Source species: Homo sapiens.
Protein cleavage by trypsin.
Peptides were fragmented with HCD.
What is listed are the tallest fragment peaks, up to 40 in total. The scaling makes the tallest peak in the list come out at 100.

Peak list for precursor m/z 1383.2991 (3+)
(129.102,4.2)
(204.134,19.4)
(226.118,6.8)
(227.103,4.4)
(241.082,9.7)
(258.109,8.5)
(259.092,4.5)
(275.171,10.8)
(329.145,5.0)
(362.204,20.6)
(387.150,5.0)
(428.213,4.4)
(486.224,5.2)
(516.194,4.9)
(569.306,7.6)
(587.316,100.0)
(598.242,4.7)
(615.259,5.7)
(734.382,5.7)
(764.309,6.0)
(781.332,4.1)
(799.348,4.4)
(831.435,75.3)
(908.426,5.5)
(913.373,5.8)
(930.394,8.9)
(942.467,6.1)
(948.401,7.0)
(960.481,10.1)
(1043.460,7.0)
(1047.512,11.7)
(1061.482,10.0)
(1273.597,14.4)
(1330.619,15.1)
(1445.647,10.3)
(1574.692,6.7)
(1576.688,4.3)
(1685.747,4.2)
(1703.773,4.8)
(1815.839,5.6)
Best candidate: QEEEVTTMILEDDSWVQEAVLQEDGPESEPFPQSAGK
Confidence in the match: 0.99
PTMs: none
Protein match: Zinc finger and SCAN domain-containing protein 2 (ZSCAN2, Q7Z7L9)
Organism: Homo sapiens
Order not shown by the fragments: Q1-E2, T6-M8, L10-V20, L21-Q22, P26-E27, P32-Q33, G36-K37
Peak annotations:
m/z 129.10: y1-H2O
m/z 204.13: y2
m/z 226.12: int(PQ)
m/z 227.10: int(PE)
m/z 241.08: b2-NH3
m/z 258.11: b2
m/z 259.09: int(EE)
m/z 275.17: y3
m/z 329.15: int(QEA)
m/z 362.20: y4
m/z 387.15: b3
m/z 428.21: int(VQEA)
m/z 516.19: b4
m/z 569.31: y6-H2O
m/z 587.32: y6
m/z 615.26: b5
m/z 734.38: y7
m/z 799.35: b7-H2O
m/z 831.44: y8
m/z 908.43: y17++
m/z 930.39: b8-H2O
m/z 942.47: y9-H2O
m/z 948.40: b8
m/z 960.48: y9
m/z 1043.46: b9-H2O
m/z 1047.51: y10
m/z 1061.48: b9
m/z 1273.60: y12
m/z 1330.62: y13
m/z 1445.65: y14
m/z 1574.69: y15
m/z 1815.84: y17